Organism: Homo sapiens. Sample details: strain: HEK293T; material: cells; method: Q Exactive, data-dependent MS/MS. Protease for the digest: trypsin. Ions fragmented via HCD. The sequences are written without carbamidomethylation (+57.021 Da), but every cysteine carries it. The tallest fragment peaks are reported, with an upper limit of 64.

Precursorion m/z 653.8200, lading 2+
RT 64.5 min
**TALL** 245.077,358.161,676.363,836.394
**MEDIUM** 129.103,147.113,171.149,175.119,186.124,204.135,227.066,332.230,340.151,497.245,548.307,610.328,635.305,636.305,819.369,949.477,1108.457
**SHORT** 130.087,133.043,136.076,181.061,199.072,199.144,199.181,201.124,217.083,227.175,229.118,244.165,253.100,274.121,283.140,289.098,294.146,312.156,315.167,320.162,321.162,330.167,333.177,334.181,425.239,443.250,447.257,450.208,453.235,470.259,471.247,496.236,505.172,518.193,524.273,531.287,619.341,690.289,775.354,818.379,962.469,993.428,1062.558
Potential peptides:
1. EDLLCGATDGKK 0.98
Chemical formula: C53H91N15O21S
Monoisotopic mass: 1305.6235 Da
Bond coverage: 9 of 11
Residues the ladder does not order: E1-D2, G10-K11
Peak identities:
129.103,y1-18
130.087,y1-17
133.043,C(cam) immonium
147.113,y1
186.124,internal GK
199.181,internal LL-28
201.124,internal DL-28
217.083,a2
227.066,b2-18
227.175,internal LL
229.118,internal DL
245.077,b2
274.121,internal LC
289.098,internal CGA
330.167,a3
332.230,y3
340.151,b3-18
358.161,b3
443.250,a4
447.257,y4
453.235,b4-18
471.247,b4
548.307,y5
619.341,y6
676.363,y7
818.379,y8-18
819.369,y8-17
836.394,y8
949.477,y9
1062.558,y10